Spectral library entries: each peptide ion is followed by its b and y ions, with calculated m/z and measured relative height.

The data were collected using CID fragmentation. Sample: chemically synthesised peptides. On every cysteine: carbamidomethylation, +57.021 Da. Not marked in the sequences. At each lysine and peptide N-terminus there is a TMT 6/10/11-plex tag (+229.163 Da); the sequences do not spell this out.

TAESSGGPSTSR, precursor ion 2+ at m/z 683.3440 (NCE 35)
262.151 50 y2
302.656 10 y6 2+
331.218 230 b1
363.199 40 y3
402.255 200 b2
450.231 20 y4
482.720 20 y10 2+
518.239 10 y11 2+
531.298 759 b3
547.283 130 y5
604.305 170 y6
618.330 270 b4
661.326 959 y7
705.362 180 b5
748.358 190 y8
762.383 260 b6
819.405 679 b7
835.390 999 y9
916.457 10 b8
964.433 350 y10
1003.489 200 b9
1035.470 679 y11
1104.537 100 b10
1191.569 240 b11

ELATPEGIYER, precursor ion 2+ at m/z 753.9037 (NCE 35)
304.162 30 y2
359.213 619 b1
432.217 40 y7 2+
467.225 90 y3
472.297 500 b2
543.334 719 b3
574.801 40 y10 2+
580.309 40 y4
637.330 999 y5
644.382 999 b4
741.434 20 b5
766.373 40 y6
863.426 989 y7
870.477 599 b6
927.498 310 b7
964.473 519 y8
1035.510 549 y9
1040.583 400 b8
1148.595 599 y10
1203.646 130 b9
1332.688 470 b10

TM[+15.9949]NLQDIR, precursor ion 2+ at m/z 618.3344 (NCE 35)
175.119 10 y1
288.203 989 y2
592.296 10 b3
705.380 10 b4
833.439 20 b5
948.466 999 b6
1061.550 40 b7

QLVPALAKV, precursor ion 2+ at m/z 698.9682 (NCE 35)
330.236 40 y4 2+
358.229 170 b1
471.313 370 b2
475.344 50 y2
546.381 60 y3
570.381 729 b3
640.429 190 b8 2+
659.465 40 y4
730.502 20 y5
738.471 20 b5
827.555 999 y6
851.555 30 b6
922.592 30 b7
926.624 160 y7
1039.708 120 y8

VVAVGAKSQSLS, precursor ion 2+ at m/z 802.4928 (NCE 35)
329.239 330 b1
428.307 360 b2
499.344 539 b3
521.257 20 y5
542.368 230 b7 2+
553.324 10 y9 2+
585.884 160 b8 2+
588.843 20 y10 2+
598.413 450 b4
649.913 500 b9 2+
655.434 200 b5
693.429 999 b10 2+
726.471 180 b6
749.971 859 b11 2+
878.514 190 y6
949.552 130 y7
1006.573 819 y8
1083.729 70 b7
1105.641 320 y9
1170.761 70 b8
1176.679 390 y10
1275.747 410 y11

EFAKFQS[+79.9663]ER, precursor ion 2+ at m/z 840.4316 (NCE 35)
304.162 470 y2
359.213 400 b1
467.792 10 b4 2+
471.160 140 y3
506.281 210 b2
552.276 10 y6 2+
577.318 310 b3
587.795 110 y7 2+
599.219 30 y4
605.355 80 b6 2+
661.329 290 y8 2+
688.854 50 b7 2+
746.287 999 y5
753.376 350 b8 2+
934.576 719 b4
1081.645 440 b5
1103.545 200 y6
1174.582 100 y7
1209.703 450 b6
1321.650 350 y8
1376.702 40 b7
1505.744 250 b8